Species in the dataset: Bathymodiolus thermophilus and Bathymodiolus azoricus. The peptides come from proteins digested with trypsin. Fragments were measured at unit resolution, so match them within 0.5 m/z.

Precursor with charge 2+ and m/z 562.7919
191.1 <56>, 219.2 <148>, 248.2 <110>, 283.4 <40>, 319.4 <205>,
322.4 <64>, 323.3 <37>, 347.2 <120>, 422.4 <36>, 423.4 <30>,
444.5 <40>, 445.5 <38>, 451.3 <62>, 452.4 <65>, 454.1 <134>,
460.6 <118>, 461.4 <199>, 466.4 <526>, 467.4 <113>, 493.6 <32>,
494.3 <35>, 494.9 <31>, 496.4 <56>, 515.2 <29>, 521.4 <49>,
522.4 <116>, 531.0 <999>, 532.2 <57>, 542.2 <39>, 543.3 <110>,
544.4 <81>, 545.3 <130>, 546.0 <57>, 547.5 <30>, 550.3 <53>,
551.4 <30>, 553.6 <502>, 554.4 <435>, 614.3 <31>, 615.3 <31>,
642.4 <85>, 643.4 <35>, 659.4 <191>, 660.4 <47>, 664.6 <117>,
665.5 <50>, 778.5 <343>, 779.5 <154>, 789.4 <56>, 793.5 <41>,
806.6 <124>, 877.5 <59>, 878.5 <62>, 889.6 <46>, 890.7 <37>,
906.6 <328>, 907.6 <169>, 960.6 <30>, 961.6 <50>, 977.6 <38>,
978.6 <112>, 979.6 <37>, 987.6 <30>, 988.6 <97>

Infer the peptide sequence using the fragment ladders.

Neutral precursor mass: 1123.569 Da, from m/z 562.7919 at charge 2+.

Take water plus a proton (19.018) as the start and read the y series from the C-terminus:
y2 248.2: +229.2 = a gap, perhaps D + N, or K/Q + T
y3 319.4: +71.2 = A
y4 466.4: +147.0 = F
y6 664.6: +198.2 = a gap, perhaps P + T, or V + V
y7 778.5: +113.9 = N
y8 906.6: +128.1 = K/Q
y9 977.6: +71.0 = A
How far from the last y ion to MH+? 147.0 = possibly F, or M(+15.99)

The b series is read from the N-terminus and starts from a proton (1.007):
b2 219.2: +218.2 = a gap, perhaps A + F, or A + M(+15.99), or C + D, or M + S
b3 347.2: +128.0 = K/Q
b4 461.4: +114.2 = N
b6 659.4: +198.0 = a gap, perhaps P + T, or V + V
b7 806.6: +147.2 = F
b8 877.5: +70.9 = A
b9 978.6: +101.1 = T
Delta (MH+ - H2O - last b): 128.0 = K/Q

These steps get as far as <gap 147.0>A(K/Q)N<gap 198.0>FAT(K/Q), leaving the gaps open.

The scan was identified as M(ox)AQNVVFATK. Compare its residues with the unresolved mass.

147.0 Da is M(ox), whose residues add up to 147.035.
198.0 Da is VV, whose residues add up to 198.137.
The peptide's calculated mass is 1123.570 Da.

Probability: 99%
Ions assigned: 248.2 -> y2 | 319.4 -> y3 | 466.4 -> y4 | 283.4 -> y5²⁺ | 664.6 -> y6 | 778.5 -> y7 | 906.6 -> y8 | 454.1 -> y8²⁺ | 977.6 -> y9 | 219.2 -> b2 | 347.2 -> b3 | 461.4 -> b4 | 659.4 -> b6 | 806.6 -> b7 | 877.5 -> b8 | 978.6 -> b9 | 547.5 -> y5-H2O | 889.6 -> y8-NH3 | 543.3 -> b5-NH3 | 642.4 -> b6-NH3 | 789.4 -> b7-NH3 | 961.6 -> b9-NH3 | 553.6 -> precursor-H2O²⁺ | 467.4 -> y4 iso1 | 643.4 -> b6-NH3 iso1 | 660.4 -> b6 iso1 | 665.5 -> y6 iso1 | 779.5 -> y7 iso1 | 907.6 -> y8 iso1 | 979.6 -> b9 iso1